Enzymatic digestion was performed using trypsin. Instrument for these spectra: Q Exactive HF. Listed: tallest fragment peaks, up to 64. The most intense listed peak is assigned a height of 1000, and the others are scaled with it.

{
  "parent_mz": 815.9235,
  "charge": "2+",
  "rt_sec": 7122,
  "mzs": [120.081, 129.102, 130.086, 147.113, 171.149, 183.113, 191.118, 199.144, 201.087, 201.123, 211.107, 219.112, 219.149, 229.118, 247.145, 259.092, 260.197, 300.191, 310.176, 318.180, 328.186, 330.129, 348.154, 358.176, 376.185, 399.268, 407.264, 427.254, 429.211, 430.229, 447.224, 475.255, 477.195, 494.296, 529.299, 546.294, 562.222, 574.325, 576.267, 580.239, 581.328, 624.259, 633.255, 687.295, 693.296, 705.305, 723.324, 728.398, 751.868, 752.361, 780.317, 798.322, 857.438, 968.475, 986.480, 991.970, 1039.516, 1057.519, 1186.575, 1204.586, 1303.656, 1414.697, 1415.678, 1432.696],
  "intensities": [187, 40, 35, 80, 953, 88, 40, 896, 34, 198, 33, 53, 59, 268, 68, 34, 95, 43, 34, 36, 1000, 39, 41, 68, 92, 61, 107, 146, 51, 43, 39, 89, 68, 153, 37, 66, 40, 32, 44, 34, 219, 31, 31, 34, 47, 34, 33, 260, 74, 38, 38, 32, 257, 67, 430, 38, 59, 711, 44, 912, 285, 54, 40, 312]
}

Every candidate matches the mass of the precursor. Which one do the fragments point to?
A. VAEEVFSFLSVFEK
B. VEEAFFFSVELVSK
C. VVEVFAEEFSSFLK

The answer is C.

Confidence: confident
Interpreted peaks: {"328.19": "b3", "171.15": "a2", "1204.59": "y10", "199.14": "b2", "1057.52": "y9", "986.48": "y8", "1432.70": "y12", "1303.66": "y11", "229.12": "int. VE", "728.40": "y6", "857.44": "y7", "581.33": "y5", "201.12": "int. VE-CO", "120.08": "imm(F)", "494.30": "y4", "427.25": "b4", "407.26": "y3", "260.20": "y2", "376.19": "int. EVF", "475.26": "int. VEVF", "147.11": "y1", "358.18": "int. EVF-H2O", "477.20": "int. FAEE", "247.15": "int. VF", "968.48": "y8-H2O", "219.15": "int. VF-CO", "1039.52": "y9-H2O", "1414.70": "y12-H2O", "219.11": "int. FA", "1186.58": "y10-H2O", "300.19": "a3", "348.15": "int. FAE", "1415.68": "y12-NH3", "191.12": "int. FA-CO", "129.10": "y1-H2O", "330.13": "int. AEE", "447.22": "int. EVFA", "318.18": "int. VFA", "130.09": "y1-NH3", "201.09": "int. AE", "259.09": "int. EE", "310.18": "b3-H2O", "211.11": "int. VE-H2O", "574.33": "b5"}